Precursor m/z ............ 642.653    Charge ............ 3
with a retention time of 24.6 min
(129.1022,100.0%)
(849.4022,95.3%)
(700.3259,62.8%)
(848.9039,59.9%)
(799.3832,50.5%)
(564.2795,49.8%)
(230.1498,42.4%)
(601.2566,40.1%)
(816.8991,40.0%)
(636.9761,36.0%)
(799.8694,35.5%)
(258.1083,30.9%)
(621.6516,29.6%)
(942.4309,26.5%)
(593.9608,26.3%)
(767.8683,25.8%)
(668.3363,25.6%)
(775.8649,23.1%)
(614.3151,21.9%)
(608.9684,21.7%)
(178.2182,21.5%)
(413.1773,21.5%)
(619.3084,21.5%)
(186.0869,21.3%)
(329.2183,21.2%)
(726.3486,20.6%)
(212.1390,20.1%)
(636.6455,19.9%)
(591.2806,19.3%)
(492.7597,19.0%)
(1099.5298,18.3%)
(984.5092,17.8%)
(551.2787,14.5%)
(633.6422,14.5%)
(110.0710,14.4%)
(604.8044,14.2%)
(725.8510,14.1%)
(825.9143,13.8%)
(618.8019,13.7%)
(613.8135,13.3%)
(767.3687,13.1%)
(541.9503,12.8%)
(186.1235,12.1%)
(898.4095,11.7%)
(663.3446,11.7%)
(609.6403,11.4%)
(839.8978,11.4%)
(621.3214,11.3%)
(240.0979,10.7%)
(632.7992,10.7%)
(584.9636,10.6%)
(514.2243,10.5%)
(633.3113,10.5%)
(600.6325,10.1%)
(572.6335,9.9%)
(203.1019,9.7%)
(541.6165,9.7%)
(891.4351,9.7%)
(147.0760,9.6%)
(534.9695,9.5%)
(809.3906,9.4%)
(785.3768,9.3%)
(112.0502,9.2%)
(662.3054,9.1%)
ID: TKVM[+15.9949]DVHDGKVVSTHEQ (0.99)
Mods: oxidation on M4 | Molecular formula: C80H132N24O29S | Explained intensity: 60% | Bond coverage: 15 of 16 | Protein match: Keratin, type I cytoskeletal 14 (KRT14, P02533) | Species: Homo sapiens | Measured neutral mass: 1924.937 Da | Order not fixed by the main ion series: G9-K10
Peaks accounted for: {"849.4022": "y15++ isotope", "700.3259": "y6+", "848.9039": "y15++", "564.2795": "b10++", "230.1498": "b2+", "601.2566": "y5+", "816.8991": "y15-CH4SO++", "636.9761": "precursor-NH3+++", "258.1083": "y2-H2O+", "942.4309": "b8+", "668.3363": "y12++", "608.9684": "y16+++", "413.1773": "y3+", "329.2183": "b3+", "726.3486": "y13++ isotope", "212.1390": "b2-H2O+", "636.6455": "precursor-H2O+++", "591.2806": "b5+", "492.7597": "y9++", "1099.5298": "y10+", "984.5092": "y9+", "110.0710": "imm. H", "604.8044": "b11-H2O++", "725.8510": "y13++", "825.9143": "b15++", "618.8019": "y11++", "613.8135": "b11++", "186.1235": "int. GK", "663.3446": "b12++", "839.8978": "y15-H2O++", "621.3214": "precursor-CH4SO+++", "514.2243": "y4+", "147.0760": "y1+", "809.3906": "b7-H2O+"}

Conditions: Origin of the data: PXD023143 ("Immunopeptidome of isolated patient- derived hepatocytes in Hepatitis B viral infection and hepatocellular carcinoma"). This one is from Homo sapiens. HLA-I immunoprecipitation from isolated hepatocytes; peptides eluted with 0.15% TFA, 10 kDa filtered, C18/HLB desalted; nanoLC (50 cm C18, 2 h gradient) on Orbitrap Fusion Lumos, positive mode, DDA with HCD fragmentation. Sample conditions: extract: HLA-I bound peptides (immunoprecipitation). Protease treatment was omitted before the peptides were measured. Setup: Orbitrap Fusion Lumos, HCD.